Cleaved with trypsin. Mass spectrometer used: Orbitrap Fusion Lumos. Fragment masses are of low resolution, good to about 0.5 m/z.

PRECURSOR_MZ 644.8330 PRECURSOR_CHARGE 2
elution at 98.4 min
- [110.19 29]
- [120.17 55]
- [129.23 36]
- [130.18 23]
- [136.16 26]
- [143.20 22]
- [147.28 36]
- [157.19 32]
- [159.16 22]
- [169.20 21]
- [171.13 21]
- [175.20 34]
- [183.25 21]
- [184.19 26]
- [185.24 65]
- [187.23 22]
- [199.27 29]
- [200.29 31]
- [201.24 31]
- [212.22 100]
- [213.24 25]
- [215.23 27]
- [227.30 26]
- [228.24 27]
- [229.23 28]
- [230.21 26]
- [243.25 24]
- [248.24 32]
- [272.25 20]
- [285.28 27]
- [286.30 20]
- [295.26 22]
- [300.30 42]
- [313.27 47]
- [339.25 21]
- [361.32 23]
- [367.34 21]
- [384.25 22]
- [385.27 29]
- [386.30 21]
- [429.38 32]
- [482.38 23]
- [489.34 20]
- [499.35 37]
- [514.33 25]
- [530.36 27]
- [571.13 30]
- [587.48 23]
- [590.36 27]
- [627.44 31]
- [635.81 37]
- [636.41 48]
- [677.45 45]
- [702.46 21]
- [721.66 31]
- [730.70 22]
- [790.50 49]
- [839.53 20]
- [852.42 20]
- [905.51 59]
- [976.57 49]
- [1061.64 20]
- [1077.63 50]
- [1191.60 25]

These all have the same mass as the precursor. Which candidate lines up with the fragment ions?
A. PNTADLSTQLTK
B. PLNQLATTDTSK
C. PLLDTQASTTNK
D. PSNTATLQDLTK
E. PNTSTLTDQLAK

PNTADLSTQLTK, labeled A. Matches (b and y ions) = 16 for A, 4 for B, 2 for C, 5 for D and 6 for E.

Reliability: 0.90
Ions assigned:
b2	212.22
y8	905.51
y10	1077.63
y9	976.57
y7	790.50
b3	313.27
y6	677.45
precursor-H2O++	635.81
b5	499.35
y1	147.28
y1-H2O	129.23
y2	248.24
a3	285.28
y5	590.36
a2	184.19
y11	1191.60
y3	361.32
b5-NH3	482.38
y11-H2O++	587.48
b3-H2O	295.26
b4	384.25
b4-NH3	367.34
y6++	339.25
y4	489.34